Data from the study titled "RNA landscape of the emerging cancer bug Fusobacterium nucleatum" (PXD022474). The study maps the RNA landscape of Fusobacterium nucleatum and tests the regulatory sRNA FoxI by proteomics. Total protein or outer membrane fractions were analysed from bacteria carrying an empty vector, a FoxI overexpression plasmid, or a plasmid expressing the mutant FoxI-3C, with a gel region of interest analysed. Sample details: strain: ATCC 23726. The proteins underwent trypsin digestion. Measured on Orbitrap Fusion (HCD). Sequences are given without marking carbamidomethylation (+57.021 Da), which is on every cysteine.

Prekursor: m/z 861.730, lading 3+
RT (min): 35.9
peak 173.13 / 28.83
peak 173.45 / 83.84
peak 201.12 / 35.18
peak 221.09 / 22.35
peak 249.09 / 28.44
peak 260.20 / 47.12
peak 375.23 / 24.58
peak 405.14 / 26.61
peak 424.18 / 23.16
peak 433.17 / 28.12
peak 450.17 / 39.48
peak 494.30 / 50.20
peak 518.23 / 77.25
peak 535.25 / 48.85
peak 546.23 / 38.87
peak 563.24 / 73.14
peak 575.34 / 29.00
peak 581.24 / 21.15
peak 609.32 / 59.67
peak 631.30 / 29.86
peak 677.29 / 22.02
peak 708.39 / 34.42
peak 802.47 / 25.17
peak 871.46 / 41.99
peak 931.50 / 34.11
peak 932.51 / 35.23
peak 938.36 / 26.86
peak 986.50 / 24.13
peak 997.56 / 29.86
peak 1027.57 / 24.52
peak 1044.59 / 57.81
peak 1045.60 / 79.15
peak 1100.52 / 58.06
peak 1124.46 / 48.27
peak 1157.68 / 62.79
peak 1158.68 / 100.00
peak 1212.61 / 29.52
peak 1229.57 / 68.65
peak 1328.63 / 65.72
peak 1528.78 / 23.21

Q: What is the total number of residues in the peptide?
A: 24 residues.

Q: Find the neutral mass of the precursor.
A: In daltons, 2582.168, from (m/z − 1.00728) × 3.

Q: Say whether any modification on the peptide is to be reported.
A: Yes, this peptide carries oxidation on M1.

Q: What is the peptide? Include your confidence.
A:
1) M[Oxidation]TGAGFGGCTVSIVENDYVDSFIK, almost certain, 99%

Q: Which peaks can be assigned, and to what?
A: 260.20 is y2, 494.30 is y4, 609.32 is y5, 708.39 is y6, 871.46 is y7, 986.50 is y8, 1100.52 is y9, 1229.57 is y10, 1328.63 is y11, 1528.78 is y13, 249.09 is b2, 581.24 is b6, 938.36 is b10-H2O, 1124.46 is b12-H2O, 221.09 is a2

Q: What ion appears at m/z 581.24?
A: At m/z 581.24 the ion is b6, which denotes the first 6 residues (MTGAGF), charge 1+.

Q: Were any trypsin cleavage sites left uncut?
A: No missed cleavages.

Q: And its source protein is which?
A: Galactokinase (galK, Q8RHD0), residues 337 to 360.